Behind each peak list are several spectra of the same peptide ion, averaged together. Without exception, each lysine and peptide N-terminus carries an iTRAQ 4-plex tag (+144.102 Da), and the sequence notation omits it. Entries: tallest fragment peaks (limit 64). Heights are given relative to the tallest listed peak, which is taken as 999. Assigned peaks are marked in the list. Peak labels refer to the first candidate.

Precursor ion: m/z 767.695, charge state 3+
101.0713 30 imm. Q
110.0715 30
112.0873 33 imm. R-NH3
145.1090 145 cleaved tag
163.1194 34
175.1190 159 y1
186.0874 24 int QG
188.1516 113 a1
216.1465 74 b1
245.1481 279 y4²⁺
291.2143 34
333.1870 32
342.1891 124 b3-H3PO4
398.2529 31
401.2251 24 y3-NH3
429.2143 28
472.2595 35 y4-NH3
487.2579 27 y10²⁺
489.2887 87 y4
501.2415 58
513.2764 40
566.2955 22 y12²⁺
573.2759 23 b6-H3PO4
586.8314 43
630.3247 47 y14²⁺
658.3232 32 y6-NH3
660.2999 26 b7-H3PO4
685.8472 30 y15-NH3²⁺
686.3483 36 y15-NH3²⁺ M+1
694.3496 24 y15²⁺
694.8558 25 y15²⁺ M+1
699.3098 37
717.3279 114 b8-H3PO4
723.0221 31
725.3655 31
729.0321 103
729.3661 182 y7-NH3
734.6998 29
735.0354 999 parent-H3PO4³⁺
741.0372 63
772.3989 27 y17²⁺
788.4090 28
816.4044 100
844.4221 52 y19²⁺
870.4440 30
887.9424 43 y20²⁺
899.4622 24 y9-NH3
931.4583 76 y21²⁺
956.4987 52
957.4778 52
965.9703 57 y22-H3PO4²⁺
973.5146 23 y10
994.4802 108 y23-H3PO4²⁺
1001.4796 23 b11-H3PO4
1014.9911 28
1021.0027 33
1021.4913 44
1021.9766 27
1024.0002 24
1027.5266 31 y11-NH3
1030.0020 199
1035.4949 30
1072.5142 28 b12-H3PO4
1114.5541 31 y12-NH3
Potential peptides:
1. AGS(ph)SSGSGVQGASAGGLAADASRR [high]
PTMs: phosphorylation on S3
Elemental formula: C84[13C]3H150N32[15N]O38P
Calculated mass: 2300.0628 Da
Backbone bonds with an ion: 11 of 23
Protein: Filaggrin (Flg, P11088)
Position in protein: 47-70
Order not shown by the fragments: G2-S3, G6-S7, G8-V9, G11-A12, S13-A14, G15-D20, A21-R23

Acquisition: Species: Mus musculus. The peptide ions were fragmented by HCD.